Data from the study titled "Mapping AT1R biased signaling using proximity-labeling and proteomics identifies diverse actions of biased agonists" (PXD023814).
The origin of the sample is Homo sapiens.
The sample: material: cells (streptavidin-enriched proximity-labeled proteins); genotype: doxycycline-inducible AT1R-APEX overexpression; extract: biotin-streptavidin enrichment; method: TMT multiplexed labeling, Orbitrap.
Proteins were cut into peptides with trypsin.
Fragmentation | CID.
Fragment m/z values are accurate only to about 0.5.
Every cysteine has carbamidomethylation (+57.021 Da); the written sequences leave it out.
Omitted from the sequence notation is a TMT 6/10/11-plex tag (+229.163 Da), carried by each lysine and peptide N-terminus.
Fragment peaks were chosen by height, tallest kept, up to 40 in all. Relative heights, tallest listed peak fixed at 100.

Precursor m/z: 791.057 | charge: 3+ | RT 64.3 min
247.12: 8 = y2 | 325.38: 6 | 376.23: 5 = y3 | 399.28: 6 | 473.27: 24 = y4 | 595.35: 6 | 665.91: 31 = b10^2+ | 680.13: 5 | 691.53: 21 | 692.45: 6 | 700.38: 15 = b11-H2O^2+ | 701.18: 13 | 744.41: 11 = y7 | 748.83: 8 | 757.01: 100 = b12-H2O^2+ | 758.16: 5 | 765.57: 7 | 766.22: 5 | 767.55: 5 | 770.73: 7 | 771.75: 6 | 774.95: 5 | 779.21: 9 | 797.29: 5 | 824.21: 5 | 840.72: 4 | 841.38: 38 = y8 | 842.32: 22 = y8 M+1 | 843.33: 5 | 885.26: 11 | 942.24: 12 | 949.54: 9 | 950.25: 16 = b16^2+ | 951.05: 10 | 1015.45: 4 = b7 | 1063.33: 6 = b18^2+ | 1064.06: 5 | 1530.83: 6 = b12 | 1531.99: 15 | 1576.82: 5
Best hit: DCPVSNINNSSIPSALPEPM
Estimated probability: 0.90
PTMs: only the fixed ones | Elemental formula: C97[13C]4H164N25[15N]O35S2 | Matched intensity: 58% | Backbone bonds with an ion: 7 of 19 | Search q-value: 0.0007 | From protein: BMP-2-inducible protein kinase (BMP2K, Q9NSY1) | Organism: Homo sapiens | Residues the ladder does not order: D1-I7, N8-S10, S11-I12, S14-L16, P19-M20